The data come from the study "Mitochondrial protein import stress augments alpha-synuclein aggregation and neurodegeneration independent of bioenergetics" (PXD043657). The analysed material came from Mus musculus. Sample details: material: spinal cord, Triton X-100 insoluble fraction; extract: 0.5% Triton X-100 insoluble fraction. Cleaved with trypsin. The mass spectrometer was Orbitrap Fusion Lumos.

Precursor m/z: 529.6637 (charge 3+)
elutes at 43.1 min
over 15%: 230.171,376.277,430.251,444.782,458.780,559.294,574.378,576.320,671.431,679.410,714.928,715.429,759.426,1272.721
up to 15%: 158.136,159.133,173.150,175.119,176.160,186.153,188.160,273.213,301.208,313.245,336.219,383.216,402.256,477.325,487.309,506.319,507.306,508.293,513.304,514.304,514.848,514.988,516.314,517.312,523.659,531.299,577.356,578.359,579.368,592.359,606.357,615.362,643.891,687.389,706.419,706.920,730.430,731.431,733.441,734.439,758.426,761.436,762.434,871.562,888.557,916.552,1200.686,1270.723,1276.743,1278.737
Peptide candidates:
* [+229.1629]-AEEK[+229.1629]PPTK[+229.1629] (prob. 99%)
Modified residues: a TMT 6/10/11-plex tag on the N-terminus, a TMT 6/10/11-plex tag on K4 and a TMT 6/10/11-plex tag on K8
Molecular formula: C63[13C]12H126N13[15N]3O20
Precursor error: +2.8 ppm
Share of listed intensity explained: 49%
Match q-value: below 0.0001
Taxon: Mus musculus
Observed mass: 1585.969 Da
Order taken from the database: none
Annotated peaks: 230.171: intact tag; 273.213: a1; 301.208: b1; 336.219: y4++; 376.277: y1; 402.256: a2; 430.251: b2; 458.780: b4++; 477.325: y2; 507.306: b5++; 514.848: y5++; 523.659: prec-H2O+++; 531.299: a3; 559.294: b3; 574.378: y3; 579.368: y6++; 606.357: b7++; 643.891: y7++; 671.431: y4; 888.557: a4; 916.552: b4